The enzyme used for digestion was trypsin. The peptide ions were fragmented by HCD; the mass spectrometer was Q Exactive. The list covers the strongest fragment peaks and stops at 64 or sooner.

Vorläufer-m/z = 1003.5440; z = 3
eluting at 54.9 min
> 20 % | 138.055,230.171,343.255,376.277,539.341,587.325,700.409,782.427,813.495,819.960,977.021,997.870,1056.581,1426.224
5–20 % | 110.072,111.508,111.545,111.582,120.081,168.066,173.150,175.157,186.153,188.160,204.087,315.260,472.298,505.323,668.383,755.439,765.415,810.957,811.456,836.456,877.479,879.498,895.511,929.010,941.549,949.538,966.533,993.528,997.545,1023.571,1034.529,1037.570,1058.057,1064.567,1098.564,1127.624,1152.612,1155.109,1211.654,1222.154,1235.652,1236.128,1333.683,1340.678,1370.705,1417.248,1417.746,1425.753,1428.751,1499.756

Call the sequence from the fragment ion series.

Neutral precursor mass: 3007.610 Da, from m/z 1003.5440 at charge 3+.

The y ions, taken from the C-terminus, build up from water plus a proton (19.018):
y1 376.277: +357.259 = K(+229.16)
y2 539.341: +163.064 = Y
y3 668.383: +129.042 = E
y4 782.427: +114.044 = N
y5 895.511: +113.084 = L/I
y6 1023.571: +128.060 = Q
y7 1152.612: +129.041 = E
MH+ - last y ion: 1856.01 = a gap (residues unknown)

b fragments, read from the N-terminus, starting with one proton (1.007):
b1 343.255: +342.248 = L/I with the terminal +229.16
b2 472.298: +129.043 = E
b3 587.325: +115.027 = D
b4 700.409: +113.084 = L/I
b5 813.495: +113.086 = L/I
b6 941.549: +128.054 = Q
b7 1056.581: +115.032 = D
b8 1127.624: +71.043 = A
b10 1370.705: +243.081 = perhaps D + Q, or E + N, or G + W (order unknown)
b11 1499.756: +129.051 = E

b 1499.756 plus y 1152.612 differs from the neutral mass plus two protons by 357.26 = K(+229.16)

These singly charged ions give only part of the sequence: [TMT6plex]-LEDLLQDA[243.081 Da]EK[TMT6plex]EQLNEYK[TMT6plex]. Any L could be I.

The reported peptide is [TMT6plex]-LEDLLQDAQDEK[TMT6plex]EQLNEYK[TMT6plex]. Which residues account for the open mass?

- QD: calculated 243.086, observed 243.081
Whole peptide: calculated 3007.596 Da, measured 3007.610.

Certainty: 99%
Identified fragments: 376.277 = y1, 539.341 = y2, 668.383 = y3, 782.427 = y4, 895.511 = y5, 1023.571 = y6, 1152.612 = y7, 755.439 = y8²⁺, 819.960 = y9²⁺, 877.479 = y10²⁺, 977.021 = y12²⁺, 1034.529 = y13²⁺, 1098.564 = y14²⁺, 1155.109 = y15²⁺, 1211.654 = y16²⁺, 1333.683 = y18²⁺, 343.255 = b1, 472.298 = b2, 587.325 = b3, 700.409 = b4, 813.495 = b5, 941.549 = b6, 1056.581 = b7, 1127.624 = b8, 1370.705 = b10, 1499.756 = b11, 929.010 = b12²⁺, 993.528 = b13²⁺, 1235.652 = b17²⁺, 810.957 = y9-H2O²⁺, 315.260 = a1, 997.545 = parent-H2O³⁺, 997.870 = parent-NH3³⁺, 230.171 = cleaved tag, 811.456 = y9-H2O²⁺ 13C